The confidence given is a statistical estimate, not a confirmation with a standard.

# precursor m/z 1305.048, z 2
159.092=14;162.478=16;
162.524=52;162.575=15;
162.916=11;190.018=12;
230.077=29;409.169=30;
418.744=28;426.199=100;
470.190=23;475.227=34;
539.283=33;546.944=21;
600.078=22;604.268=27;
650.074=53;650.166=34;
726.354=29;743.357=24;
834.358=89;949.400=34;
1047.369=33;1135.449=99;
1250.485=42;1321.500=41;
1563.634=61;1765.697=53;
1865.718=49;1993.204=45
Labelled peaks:
m/z 475.227: y4
m/z 604.268: y5 +E
m/z 834.358: y7 +TE
m/z 949.400: y8 +D
m/z 1135.449: y10 +GE
m/z 1250.485: y11 +D
m/z 1321.500: y12 +A
m/z 1563.634: y14 +NQ
m/z 1765.697: y16 +SD
m/z 230.077: b2 +DN
m/z 426.199: b4-H2O
m/z 539.283: b5-H2O
m/z 726.354: b6-NH3
m/z 159.092: imm. W
Putative peptide: DNLTLWTSDNQADGEDTEEGREN
Confidence in the match: 90%
Modifications: none | Elemental formula: C104H157N31O48 | Monoisotopic mass: 2608.0797 Da | Matched intensity: 59% | Bond coverage: 10 of 22 | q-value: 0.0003 | Measured neutral mass: 2608.081 Da | Stretches of unproven order: D1-N2, L3-T7, S8-D9, N10-Q11, G14-E15, T17-E18, G20-N23

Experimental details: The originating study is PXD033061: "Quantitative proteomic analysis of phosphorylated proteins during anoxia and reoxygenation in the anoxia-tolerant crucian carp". The sample was taken from Carassius carassius. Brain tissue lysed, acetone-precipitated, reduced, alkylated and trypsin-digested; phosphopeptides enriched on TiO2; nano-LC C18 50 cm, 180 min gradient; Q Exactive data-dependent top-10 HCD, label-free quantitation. Conditions of this sample: material: brain; extract: phosphopeptides (TiO2 enrichment). Protein cleavage by trypsin. The peptides were measured on Q Exactive.